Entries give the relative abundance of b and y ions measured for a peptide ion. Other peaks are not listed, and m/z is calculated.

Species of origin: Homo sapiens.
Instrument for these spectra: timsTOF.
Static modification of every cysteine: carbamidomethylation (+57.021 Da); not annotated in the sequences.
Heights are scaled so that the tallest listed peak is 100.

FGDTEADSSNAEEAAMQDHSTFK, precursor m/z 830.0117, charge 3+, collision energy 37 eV
294.181 48 y2
320.124 42 b3
395.229 28 y3
421.172 46 b4
482.261 54 y4
532.745 44 y9++
550.214 27 b5
568.264 22 y10++
619.320 17 y5
621.251 21 b6
632.785 55 y11++
697.306 51 y12++
732.825 66 y13++
734.347 38 y6
736.278 31 b7
789.846 39 y14++
823.310 22 b8
833.362 19 y15++
862.405 26 y7
876.878 33 y16++
910.342 14 b9
934.392 43 y17++
969.910 64 y18++
993.446 22 y8
1024.385 22 b10
1034.432 64 y19++
1064.483 24 y9
1084.955 100 y20++
1095.422 19 b11
1135.520 21 y10
1142.469 19 y21++
1170.980 32 y22++
1171.461 23 b22++
1224.465 17 b12
1264.563 20 y11
1353.508 14 b13
1393.605 16 y12
1424.545 30 b14
1578.685 14 y14

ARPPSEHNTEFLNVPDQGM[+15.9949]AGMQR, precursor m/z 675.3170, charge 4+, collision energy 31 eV
303.178 57 y2
422.251 30 b4
445.217 72 b8++
491.239 28 y4
505.213 66 y9++
553.740 34 y10++
560.263 100 b10++
562.277 16 y5
633.797 67 b11++
690.339 65 b12++
709.312 40 y6
747.360 62 b13++
766.333 26 y7
775.385 46 b7
796.894 44 b14++
889.427 39 b8
894.392 48 y8
902.934 24 b16++
1009.419 27 y9
1068.992 56 b19++
1104.511 51 b20++
1106.472 33 y10

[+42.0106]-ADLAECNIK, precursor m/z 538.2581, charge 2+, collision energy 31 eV
229.082 8 b2
260.197 30 y2
342.166 13 b3
374.240 12 y3
413.203 10 b4
534.270 34 y4
542.246 13 b5
663.313 75 y5
734.350 100 y6
847.434 7 y7
929.403 4 b8
962.461 9 y8

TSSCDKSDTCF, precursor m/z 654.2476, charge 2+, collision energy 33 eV
326.117 86 y2
679.272 98 b6
757.319 100 y6
766.304 41 b7
872.345 85 y7
881.331 65 b8
982.378 97 b9
1032.376 80 y8
1119.408 75 y9
1142.409 58 b10